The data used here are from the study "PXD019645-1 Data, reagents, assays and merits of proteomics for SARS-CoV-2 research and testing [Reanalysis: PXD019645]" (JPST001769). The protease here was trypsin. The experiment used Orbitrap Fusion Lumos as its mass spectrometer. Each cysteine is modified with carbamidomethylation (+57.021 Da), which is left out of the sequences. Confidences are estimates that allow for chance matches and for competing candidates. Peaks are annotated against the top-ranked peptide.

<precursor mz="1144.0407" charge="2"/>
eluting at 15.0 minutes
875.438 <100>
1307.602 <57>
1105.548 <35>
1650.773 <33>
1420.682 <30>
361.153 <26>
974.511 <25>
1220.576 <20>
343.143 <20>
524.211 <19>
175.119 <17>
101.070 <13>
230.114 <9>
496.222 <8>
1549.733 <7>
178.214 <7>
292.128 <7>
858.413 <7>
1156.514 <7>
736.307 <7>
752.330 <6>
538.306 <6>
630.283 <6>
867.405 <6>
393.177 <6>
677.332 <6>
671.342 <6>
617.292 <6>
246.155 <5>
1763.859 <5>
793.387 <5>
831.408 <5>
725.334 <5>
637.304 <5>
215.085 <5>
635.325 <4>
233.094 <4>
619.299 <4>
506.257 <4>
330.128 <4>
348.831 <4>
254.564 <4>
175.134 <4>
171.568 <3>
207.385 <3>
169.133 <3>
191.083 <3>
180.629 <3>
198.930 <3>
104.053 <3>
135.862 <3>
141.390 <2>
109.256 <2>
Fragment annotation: y1 +R = 175.119 | y2 +A = 246.155 | y6 = 677.332 | y8 +PT = 875.438 | y9 +V = 974.511 | y10 +M = 1105.548 | y11 +D = 1220.576 | y12 +S = 1307.602 | y13 +L = 1420.682 | y14 +E = 1549.733 | y15 +T = 1650.773 | y16 +I = 1763.859 | b2 +MT = 233.094 | b3 +Q = 361.153 | b4 +Y = 524.211 | b5 +I = 637.304 | b7 +TE = 867.405 | y8-NH3 = 858.413 | b2-H2O = 215.085 | b3-H2O = 343.143 | b5-H2O = 619.299 | a4 = 496.222 | internal-TQ = 230.114 | internal-QY = 292.128 | internal-TQY = 393.177 | internal-TQYI = 506.257 | Imm-Q = 101.070 | Imm-M = 104.053
Top candidate: MTQYITELSDMVPTCSALAR
Estimated probability: 0.99
PTMs: only the fixed ones
Formula: C96H159N25O33S3
Error: -1.1 ppm
Intensity explained: 81%
Cleavages seen: 14 of 19
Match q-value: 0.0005
Observed mass: 2286.067 Da
Residues the ladder does not order: M1-T2, P13-T14, C15-L18